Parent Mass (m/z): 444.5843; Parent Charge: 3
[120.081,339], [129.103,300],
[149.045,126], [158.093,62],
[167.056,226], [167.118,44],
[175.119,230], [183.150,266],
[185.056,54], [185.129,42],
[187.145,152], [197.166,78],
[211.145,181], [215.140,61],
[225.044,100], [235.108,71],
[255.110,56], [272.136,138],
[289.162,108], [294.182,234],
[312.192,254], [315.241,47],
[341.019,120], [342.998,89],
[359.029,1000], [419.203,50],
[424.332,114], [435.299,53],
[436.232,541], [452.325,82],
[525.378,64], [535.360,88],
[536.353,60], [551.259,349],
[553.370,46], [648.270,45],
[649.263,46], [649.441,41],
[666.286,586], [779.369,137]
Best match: KLPITLDDFNR 0.99
Mods: none
Formula: C60H98N16O18
Calculated monoisotopic mass: 1330.7245 Da
Precursor error: +4.9 ppm
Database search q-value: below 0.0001
Source protein: PIN domain-containing protein (HMPREF9195_01603, A0AA87TEM6)
Residues: 72-82
Neutral mass: 1330.731 Da
Residues the ladder does not order: K1-I4
Interpreted peaks:
y5: 666.286
y3: 436.232
y4: 551.259
imm(F): 120.081
int. LP-CO: 183.150
int. PIT: 312.192
int. PIT-H2O: 294.182
y1: 175.119
int. LP: 211.145
int. IT-CO: 187.145
y2-NH3: 272.136
y6: 779.369
a4: 424.332
y2: 289.162
b5-H2O: 535.360
b4: 452.325
a5: 525.378
y1-NH3: 158.093
int. IT: 215.140
b4-NH3: 435.299
y3-NH3: 419.203
y5-NH3: 649.263
b5: 553.370
y5-H2O: 648.270

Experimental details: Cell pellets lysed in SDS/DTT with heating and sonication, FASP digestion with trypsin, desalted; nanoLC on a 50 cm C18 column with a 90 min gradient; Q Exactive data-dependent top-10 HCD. Recorded for this sample: material: cell pellet. Digestion was done with trypsin. Acquired on Q Exactive.